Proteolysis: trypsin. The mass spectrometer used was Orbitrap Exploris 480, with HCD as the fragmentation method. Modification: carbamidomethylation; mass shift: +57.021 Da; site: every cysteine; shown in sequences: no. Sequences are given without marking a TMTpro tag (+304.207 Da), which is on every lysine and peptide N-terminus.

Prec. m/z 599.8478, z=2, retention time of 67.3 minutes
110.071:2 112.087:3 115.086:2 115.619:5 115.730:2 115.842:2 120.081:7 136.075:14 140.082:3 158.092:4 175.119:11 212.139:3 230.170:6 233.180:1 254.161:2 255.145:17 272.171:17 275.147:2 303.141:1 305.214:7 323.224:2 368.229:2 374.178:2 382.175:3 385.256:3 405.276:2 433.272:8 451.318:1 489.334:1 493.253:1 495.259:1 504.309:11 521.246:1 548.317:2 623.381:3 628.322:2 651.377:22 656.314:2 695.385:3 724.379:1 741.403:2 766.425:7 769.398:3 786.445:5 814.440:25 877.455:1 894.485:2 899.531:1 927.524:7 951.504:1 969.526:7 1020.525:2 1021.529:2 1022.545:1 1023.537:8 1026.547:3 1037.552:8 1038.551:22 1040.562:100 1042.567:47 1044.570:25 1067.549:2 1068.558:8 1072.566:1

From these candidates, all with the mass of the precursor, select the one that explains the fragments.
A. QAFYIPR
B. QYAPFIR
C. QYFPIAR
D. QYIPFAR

QAFYIPR, option A. Matched ions (b and y): 11 for A, 3 for B, 3 for C and 3 for D.

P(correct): 0.99
Peak labels: 814.44 b4; 651.38 b3; 272.17 y2; 255.15 y2-NH3; 136.08 immonium Y; 504.31 b2; 175.12 y1; 433.27 b1; 120.08 immonium F; 927.52 b5; 305.21 whole tag; 766.43 y6; 786.45 a4; 158.09 y1-NH3; 382.18 int AFY; 112.09 immonium R-NH3; 385.26 y3; 695.39 y5; 623.38 a3; 405.28 a1; 548.32 y4; 368.23 y3-NH3; 254.16 y2-H2O; 495.26 int AFYI; 899.53 a5